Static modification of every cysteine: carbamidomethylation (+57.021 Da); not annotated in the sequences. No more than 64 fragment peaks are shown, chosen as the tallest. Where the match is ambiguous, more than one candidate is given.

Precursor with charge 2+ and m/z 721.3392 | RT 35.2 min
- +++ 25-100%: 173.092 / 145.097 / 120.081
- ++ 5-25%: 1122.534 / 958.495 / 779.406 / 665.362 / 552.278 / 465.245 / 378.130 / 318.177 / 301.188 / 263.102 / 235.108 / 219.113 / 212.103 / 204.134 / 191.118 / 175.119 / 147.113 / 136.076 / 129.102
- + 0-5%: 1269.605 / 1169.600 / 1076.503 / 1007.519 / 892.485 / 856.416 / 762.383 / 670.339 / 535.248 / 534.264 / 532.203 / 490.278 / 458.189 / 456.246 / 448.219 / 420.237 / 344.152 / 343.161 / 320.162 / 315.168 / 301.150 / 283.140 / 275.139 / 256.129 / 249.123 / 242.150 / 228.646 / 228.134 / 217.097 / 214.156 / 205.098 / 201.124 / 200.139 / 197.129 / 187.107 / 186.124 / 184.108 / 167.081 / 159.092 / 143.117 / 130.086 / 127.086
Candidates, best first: {"AFFGYWMTHPGK": 0.99}
Molecular formula: C71H92N16O15S
Precursor error: -0.7 ppm
Share of listed intensity explained: 40%
Precursor neutral mass: 1440.664 Da
Order taken from the database: A1-F2, G4-Y5, M7-H9
Peak labels:
imm. F	120.081
y1-H2O	129.102
y1-NH3	130.086
imm. Y	136.076
y1	147.113
imm. W	159.092
y2-H2O	186.124
y2-NH3	187.107
a2	191.118
y2	204.134
b2	219.113
y3	301.188
y4-H2O	420.237
y6	670.339
y7	856.416
y9	1076.503
Likely interfering peptide: TAFDDLNISFNGK, charge 2, m/z 721.35; its peaks: b2 173.092, y3 318.177, b3 320.162, y4 465.245, y5 552.278, y6 665.362, y7 779.406, y8 892.485, y9 1007.519

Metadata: The enzyme used for digestion was trypsin. These are HCD spectra acquired on Q Exactive HF.